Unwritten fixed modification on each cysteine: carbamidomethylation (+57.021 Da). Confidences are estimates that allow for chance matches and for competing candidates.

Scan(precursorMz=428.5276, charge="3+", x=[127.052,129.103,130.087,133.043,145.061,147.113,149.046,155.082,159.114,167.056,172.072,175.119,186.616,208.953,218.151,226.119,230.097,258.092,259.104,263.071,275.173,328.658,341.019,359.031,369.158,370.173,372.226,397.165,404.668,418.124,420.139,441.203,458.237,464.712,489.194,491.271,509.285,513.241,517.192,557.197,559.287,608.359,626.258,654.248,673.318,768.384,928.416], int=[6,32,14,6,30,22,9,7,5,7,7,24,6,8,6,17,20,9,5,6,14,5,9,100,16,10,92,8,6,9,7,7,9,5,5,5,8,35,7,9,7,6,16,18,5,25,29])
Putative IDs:
1) SGNPCCVHPGAK: secure
Precursor error: +4.9 ppm | Share of listed intensity explained: 64% | Cleavages seen: 10 of 11 | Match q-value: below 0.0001 | Precursor neutral mass: 1282.561 Da | Residues the ladder does not order: S1-G2
Ion assignments:
* 372.226 = y4
* 513.241 = y9++
* 129.103 = y1-H2O
* 145.061 = b2
* 928.416 = y8
* 768.384 = y7
* 147.113 = y1
* 230.097 = internal PC-CO
* 654.248 = internal PCCVH
* 226.119 = internal PGA
* 275.173 = y3
* 130.087 = y1-NH3
* 258.092 = internal PC
* 557.197 = internal CCVH
* 418.124 = internal PCC
* 509.285 = y5
* 397.165 = internal CVH
* 155.082 = internal PG
* 517.192 = internal PCCV
* 172.072 = internal GN
* 420.139 = internal CCV
* 218.151 = y2
* 186.616 = y4++
* 133.043 = imm C(cam)
* 608.359 = y6
* 127.052 = b2-H2O
* 464.712 = y8++
* 259.104 = b3

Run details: Biological source: Arabidopsis thaliana. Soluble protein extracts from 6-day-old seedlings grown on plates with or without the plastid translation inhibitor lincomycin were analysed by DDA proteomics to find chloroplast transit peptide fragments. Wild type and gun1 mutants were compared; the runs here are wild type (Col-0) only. Enzymatic digestion was performed using trypsin. Instrument for these spectra: Q Exactive.